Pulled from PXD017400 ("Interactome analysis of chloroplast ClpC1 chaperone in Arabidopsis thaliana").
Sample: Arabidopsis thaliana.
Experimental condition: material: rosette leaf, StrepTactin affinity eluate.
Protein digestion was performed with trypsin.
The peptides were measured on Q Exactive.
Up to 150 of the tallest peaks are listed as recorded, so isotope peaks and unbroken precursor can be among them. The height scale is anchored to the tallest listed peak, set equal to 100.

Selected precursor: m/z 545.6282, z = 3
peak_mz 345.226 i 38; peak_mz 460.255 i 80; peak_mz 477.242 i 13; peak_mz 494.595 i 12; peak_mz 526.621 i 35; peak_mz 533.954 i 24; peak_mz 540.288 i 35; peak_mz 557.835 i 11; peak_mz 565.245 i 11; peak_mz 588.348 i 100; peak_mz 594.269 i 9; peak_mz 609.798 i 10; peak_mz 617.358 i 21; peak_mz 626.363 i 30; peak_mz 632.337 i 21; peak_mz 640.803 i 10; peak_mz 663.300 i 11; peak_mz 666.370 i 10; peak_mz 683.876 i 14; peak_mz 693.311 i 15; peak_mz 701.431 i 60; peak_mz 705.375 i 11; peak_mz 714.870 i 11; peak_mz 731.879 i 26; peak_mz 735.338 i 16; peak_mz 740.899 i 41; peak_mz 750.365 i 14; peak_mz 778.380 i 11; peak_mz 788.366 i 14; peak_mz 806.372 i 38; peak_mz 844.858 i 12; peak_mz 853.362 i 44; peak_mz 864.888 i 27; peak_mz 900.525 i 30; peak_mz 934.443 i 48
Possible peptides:
* GPNDHTIAQIKDAVR - high
Modifications: none | Formula: C69H115N23O23 | Calculated mass: 1633.8536 Da | Explained intensity: 63% | Bond coverage: 11 of 14 | Measured neutral mass: 1633.863 Da | Order not shown by the fragments: T6-I7, A13-R15
Fragment ions: 588.348 is y5 | 460.255 is y4 | 701.431 is y6 | 934.443 is b9 | 740.899 is y13(2+) | 806.372 is b8 | 345.226 is y3 | 526.621 is y14(3+) | 900.525 is y8 | 626.363 is y11(2+) | 617.358 is y11-H2O(2+) | 735.338 is b7 | 788.366 is b8-H2O | 683.876 is y12(2+) | 557.835 is y10(2+)